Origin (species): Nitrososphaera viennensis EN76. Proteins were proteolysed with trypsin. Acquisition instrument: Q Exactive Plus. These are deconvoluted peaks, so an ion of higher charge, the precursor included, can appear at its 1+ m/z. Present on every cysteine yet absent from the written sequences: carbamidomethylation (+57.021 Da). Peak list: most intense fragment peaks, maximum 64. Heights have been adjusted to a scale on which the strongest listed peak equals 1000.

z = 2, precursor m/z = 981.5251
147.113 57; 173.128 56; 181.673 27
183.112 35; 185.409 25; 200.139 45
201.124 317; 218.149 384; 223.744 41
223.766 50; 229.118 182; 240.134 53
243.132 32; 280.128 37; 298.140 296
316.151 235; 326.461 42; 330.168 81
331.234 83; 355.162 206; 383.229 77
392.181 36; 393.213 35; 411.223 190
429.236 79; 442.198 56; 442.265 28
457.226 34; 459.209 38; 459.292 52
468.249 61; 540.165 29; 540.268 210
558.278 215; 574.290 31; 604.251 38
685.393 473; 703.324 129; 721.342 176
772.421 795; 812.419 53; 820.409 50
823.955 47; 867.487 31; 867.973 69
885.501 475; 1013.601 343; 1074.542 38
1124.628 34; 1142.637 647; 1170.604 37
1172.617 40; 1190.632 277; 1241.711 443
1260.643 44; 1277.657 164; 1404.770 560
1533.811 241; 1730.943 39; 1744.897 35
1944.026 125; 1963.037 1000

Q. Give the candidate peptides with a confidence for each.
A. EVSLEYVEKISPEQIAK
Probability correct: 0.99

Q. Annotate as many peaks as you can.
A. 147.113 (y1) | 200.139 (y2-H2O) | 201.124 (a2) | 218.149 (y2) | 229.118 (b2) | 243.132 (int. LE) | 298.140 (b3-H2O) | 316.151 (b3) | 330.168 (int. SLE) | 331.234 (y3) | 355.162 (int. PEQ) | 392.181 (int. EYV) | 411.223 (b4-H2O) | 429.236 (b4) | 442.265 (y4-NH3) | 459.292 (y4) | 468.249 (int. PEQI) | 540.268 (b5-H2O) | 558.278 (b5) | 685.393 (y6) | 703.324 (b6-H2O) | 721.342 (b6) | 772.421 (y7) | 820.409 (b7) | 823.955 (y14^2) | 885.501 (y8) | 1013.601 (y9) | 1124.628 (y10-H2O) | 1142.637 (y10) | 1172.617 (b10-H2O) | 1190.632 (b10) | 1241.711 (y11) | 1260.643 (b11-NH3) | 1277.657 (b11) | 1404.770 (y12) | 1533.811 (y13) | 1744.897 (b15)

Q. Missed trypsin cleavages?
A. Missed sites: 1, after K9.